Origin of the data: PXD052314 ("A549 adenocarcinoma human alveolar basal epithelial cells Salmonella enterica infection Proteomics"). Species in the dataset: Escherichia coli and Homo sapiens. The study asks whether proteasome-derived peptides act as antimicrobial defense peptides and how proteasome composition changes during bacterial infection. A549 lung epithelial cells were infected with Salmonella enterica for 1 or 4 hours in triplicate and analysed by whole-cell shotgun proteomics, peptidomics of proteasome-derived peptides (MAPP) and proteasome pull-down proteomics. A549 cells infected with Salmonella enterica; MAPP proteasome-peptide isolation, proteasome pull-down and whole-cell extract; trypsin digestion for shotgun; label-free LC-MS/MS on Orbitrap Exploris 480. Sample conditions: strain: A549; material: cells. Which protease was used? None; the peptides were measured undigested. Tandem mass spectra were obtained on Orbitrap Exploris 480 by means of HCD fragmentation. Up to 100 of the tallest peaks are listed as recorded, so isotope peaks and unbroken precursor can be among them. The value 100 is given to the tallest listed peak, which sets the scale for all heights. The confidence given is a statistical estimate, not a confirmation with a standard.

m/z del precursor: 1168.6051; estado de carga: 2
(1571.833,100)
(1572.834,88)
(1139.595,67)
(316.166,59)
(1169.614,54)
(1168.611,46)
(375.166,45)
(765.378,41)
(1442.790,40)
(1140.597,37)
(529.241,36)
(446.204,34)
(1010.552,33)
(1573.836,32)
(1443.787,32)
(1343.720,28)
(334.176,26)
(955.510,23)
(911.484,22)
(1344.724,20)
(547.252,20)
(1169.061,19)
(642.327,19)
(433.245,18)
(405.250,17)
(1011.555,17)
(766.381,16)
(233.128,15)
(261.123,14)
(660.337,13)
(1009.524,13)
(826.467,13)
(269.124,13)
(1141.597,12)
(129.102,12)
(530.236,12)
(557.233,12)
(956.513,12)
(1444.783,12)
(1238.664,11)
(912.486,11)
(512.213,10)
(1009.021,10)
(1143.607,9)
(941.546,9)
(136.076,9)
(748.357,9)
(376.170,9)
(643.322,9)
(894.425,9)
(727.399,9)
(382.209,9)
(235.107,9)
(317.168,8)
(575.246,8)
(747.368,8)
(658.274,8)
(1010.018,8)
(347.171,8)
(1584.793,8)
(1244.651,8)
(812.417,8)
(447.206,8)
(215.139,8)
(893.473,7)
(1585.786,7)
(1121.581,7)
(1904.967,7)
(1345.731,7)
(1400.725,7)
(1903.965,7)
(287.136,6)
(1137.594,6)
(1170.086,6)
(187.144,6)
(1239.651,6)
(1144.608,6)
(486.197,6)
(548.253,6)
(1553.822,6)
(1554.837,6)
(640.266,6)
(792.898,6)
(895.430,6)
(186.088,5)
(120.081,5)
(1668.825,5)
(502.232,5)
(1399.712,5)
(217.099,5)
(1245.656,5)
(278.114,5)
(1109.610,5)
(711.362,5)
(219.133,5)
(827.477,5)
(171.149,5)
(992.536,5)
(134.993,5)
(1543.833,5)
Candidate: FSVVPSPKVSDTVVEPYNATLS
Assignment confidence: 99%
Mods: none; Calculated monoisotopic mass: 2335.1947 Da; Explained intensity: 61%; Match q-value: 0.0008; Measured neutral mass: 2335.196 Da; Stretches of unproven order: F1-S2, P5-V9, S10-D11, P16-A19, L21-S22
Explained peaks: 120.081 [immonium F]; 136.076 [immonium Y]; 186.088 [int. NA]; 187.144 [int. TL-CO]; 215.139 [int. TL]; 217.099 [b2-H2O+]; 219.133 [y2+]; 233.128 [int. PY-CO]; 235.107 [b2+]; 261.123 [int. PY]; 269.124 [int. NAT-H2O]; 278.114 [int. YN]; 287.136 [int. NAT]; 316.166 [b3-H2O+]; 317.168 [b3-H2O+ iso1]; 334.176 [b3+]; 375.166 [int. PYN]; 376.170 [int. PYN iso1]; 405.250 [a4+]; 433.245 [b4+]; 446.204 [int. PYNA]; 447.206 [int. PYNA iso1]; 547.252 [int. PYNAT]; 548.253 [int. PYNAT iso1]; 660.337 [int. PYNATL]; 747.368 [y7-H2O+]; 748.357 [y7-NH3+]; 765.378 [y7+]; 766.381 [y7+ iso1]; 894.425 [y8+]; 895.430 [y8+ iso1]; 941.546 [b9+]; 1009.021 [b19++]; 1009.524 [b19++ iso1]; 1010.018 [b19++ iso2]; 1143.607 [b11+]; 1144.608 [b11+ iso1]; 1168.611 [prec++]; 1244.651 [b12+]; 1245.656 [b12+ iso1]; 1343.720 [b13+]; 1344.724 [b13+ iso1]; 1345.731 [b13+ iso2]; 1442.790 [b14+]; 1443.787 [b14+ iso1]; 1444.783 [b14+ iso2]; 1543.833 [a15+]; 1553.822 [b15-H2O+]; 1554.837 [b15-H2O+ iso1]; 1571.833 [b15+]; 1572.834 [b15+ iso1]; 1573.836 [b15+ iso2]; 1903.965 [y18+]; 1904.967 [y18+ iso1]